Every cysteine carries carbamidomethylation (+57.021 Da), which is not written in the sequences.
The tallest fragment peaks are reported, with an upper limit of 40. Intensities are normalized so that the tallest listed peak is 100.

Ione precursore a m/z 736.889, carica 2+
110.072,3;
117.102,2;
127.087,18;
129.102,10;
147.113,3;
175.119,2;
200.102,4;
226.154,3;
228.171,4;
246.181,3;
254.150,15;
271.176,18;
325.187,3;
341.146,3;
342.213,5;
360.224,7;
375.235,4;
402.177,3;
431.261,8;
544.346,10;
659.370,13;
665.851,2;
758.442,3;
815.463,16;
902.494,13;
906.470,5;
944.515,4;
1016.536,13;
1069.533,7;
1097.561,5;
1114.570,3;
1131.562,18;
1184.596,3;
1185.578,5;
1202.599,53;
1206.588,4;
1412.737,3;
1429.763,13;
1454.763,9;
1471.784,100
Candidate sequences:
  VK[Carbamyl]ADNSGVDLANVK, 90%
Modifications: carbamylation on K2
Calculated mass: 1471.7631 Da
Intensity explained: 53%
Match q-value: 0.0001
Species: Pseudomonas aeruginosa
Order not fixed by the main ion series: V1-K2
Marked peaks: 129.102 (y1-H2O), 147.113 (y1), 228.171 (y2-H2O), 246.181 (y2), 254.150 (b2-NH3), 271.176 (b2), 325.187 (b3-NH3), 342.213 (b3), 360.224 (y3), 431.261 (y4), 544.346 (y5), 659.370 (y6), 758.442 (y7), 815.463 (y8), 902.494 (y9), 1016.536 (y10), 1131.562 (y11), 1184.596 (y12-H2O), 1185.578 (y12-NH3), 1202.599 (y12)

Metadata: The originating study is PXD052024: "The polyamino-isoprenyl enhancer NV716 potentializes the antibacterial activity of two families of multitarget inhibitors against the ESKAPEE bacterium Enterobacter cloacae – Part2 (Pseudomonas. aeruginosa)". The sample material stems from Pseudomonas aeruginosa BWHPSA046. Experimental condition: strain: PAO1; material: total cell lysate; extract: streptavidin enrichment of desthiobiotin-clicked proteins. Protease for the digest: trypsin. The spectra were recorded on Q Exactive Plus. Fragment m/z values are singly charged equivalents where a charge could be assigned, and as recorded otherwise.